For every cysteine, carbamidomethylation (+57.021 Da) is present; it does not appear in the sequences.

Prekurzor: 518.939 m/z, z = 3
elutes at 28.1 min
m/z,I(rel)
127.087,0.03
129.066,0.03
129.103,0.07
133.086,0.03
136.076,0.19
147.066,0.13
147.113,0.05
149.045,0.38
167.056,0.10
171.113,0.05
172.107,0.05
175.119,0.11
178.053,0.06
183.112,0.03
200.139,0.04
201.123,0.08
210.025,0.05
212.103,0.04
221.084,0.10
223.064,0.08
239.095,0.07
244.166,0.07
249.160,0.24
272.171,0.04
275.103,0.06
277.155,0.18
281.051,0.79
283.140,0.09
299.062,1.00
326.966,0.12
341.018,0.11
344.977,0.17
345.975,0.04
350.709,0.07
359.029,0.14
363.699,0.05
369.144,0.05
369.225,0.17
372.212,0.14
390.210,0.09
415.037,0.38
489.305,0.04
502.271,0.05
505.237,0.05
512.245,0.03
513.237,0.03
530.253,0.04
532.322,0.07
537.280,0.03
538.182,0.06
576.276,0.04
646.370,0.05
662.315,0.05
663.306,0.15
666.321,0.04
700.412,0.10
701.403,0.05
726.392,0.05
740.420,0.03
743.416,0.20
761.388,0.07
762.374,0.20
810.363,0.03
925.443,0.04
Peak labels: 171.11 [b2] | 175.12 [y1] | 363.70 [y6-NH3 2+] | 372.21 [y6 2+] | 512.25 [b6-H2O] | 530.25 [b6] | 532.32 [y4] | 646.37 [y5] | 666.32 [b8-H2O] | 726.39 [y6-NH3] | 743.42 [y6]
Peptide: LGASNSPGQPNSVK[Carbamyl]R - toss-up

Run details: The sample was obtained from Homo sapiens. RNA pull-down with streptavidin magnetic beads; eluted proteins were run on SDS-PAGE and Coomassie stained, then in-gel digested with trypsin and desalted on C18; analysed by nanoLC-MS/MS (60 min gradient, C18) on a Q Exactive HF-X with DDA in positive mode. Enzyme: trypsin. Method used for fragmentation: HCD.